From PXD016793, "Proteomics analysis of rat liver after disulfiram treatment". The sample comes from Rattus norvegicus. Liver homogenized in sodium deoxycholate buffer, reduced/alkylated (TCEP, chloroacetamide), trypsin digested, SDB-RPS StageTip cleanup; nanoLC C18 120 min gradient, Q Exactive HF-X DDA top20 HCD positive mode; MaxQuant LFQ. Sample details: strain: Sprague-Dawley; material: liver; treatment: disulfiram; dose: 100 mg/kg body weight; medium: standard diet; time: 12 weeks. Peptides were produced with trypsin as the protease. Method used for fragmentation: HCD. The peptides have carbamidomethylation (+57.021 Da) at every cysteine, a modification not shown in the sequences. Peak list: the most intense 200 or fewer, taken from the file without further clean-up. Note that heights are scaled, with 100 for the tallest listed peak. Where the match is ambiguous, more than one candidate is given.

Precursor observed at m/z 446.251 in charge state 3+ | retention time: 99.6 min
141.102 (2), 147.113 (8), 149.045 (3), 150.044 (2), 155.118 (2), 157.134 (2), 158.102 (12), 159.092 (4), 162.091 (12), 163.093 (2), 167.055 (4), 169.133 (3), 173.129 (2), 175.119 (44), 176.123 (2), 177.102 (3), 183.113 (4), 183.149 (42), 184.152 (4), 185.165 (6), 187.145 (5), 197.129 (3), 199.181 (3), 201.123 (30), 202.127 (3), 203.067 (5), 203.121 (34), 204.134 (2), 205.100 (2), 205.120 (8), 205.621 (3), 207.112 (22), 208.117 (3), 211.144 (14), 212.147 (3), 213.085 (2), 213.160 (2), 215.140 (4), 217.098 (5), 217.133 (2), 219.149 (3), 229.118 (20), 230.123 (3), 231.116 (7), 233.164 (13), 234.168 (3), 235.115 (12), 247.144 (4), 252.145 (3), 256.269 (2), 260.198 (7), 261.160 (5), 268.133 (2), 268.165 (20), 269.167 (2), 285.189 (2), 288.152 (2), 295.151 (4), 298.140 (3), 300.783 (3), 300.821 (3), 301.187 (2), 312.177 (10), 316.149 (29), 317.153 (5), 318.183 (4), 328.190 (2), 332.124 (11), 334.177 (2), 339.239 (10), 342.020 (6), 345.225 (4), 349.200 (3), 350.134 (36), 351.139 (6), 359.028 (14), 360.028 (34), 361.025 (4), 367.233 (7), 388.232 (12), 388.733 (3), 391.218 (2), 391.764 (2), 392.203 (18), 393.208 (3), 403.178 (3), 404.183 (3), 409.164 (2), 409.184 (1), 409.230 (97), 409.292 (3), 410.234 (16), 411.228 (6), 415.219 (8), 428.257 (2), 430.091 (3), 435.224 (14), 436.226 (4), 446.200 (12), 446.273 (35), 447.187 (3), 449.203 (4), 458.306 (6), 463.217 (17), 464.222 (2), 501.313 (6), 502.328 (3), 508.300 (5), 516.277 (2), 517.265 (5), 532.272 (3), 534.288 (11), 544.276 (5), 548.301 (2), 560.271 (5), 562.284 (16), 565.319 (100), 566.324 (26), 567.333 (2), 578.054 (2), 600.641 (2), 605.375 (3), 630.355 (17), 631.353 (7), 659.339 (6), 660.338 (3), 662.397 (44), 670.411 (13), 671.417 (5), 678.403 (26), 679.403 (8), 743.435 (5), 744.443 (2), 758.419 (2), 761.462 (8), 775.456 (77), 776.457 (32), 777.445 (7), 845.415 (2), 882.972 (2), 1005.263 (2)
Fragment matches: {"175.119": "y1", "312.177": "y2", "409.230": "y3", "205.120": "y3++", "508.300": "y4", "565.319": "y5", "678.403": "y6", "775.456": "y7", "388.232": "y7++", "350.134": "b3", "463.217": "b4", "562.284": "b5", "659.339": "b6", "295.151": "y2-NH3", "391.218": "y3-H2O", "392.203": "y3-NH3", "217.098": "b2-H2O", "332.124": "b3-H2O", "544.276": "b5-H2O", "207.112": "a2", "435.224": "a4", "534.288": "a5", "169.133": "VP-CO internal", "183.149": "PI-CO internal", "185.165": "LV-CO internal", "197.129": "VP internal", "201.123": "DL-CO internal", "203.067": "SD internal", "211.144": "PI internal", "213.160": "LV internal", "229.118": "DL internal", "268.165": "PIG internal", "298.140": "SDL-H2O internal", "316.149": "SDL internal", "367.233": "VPIG internal", "415.219": "SDLV internal", "176.123": "y1 M+1", "184.152": "PI-CO internal M+1", "202.127": "DL-CO internal M+1", "205.621": "y3++ M+1", "208.117": "a2 M+1", "212.147": "PI internal M+1", "230.123": "DL internal M+1", "269.167": "PIG internal M+1", "317.153": "SDL internal M+1", "351.139": "b3 M+1", "388.733": "y7++ M+1", "393.208": "y3-NH3 M+1", "410.234": "y3 M+1", "436.226": "a4 M+1", "464.222": "b4 M+1", "566.324": "y5 M+1", "567.333": "y5 M+2", "660.338": "b6 M+1", "679.403": "y6 M+1", "776.457": "y7 M+1"}
Best candidate: FSDLVPIGVPHR
Confidence: 99%
Modifications: none
Molecular formula: C62H97N17O16
Monoisotopic mass: 1335.7299 Da
Matched intensity: 63%
Cleavages seen: 9 of 11
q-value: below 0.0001
Observed mass: 1335.731 Da
Residues whose order the peaks leave open: F1-D3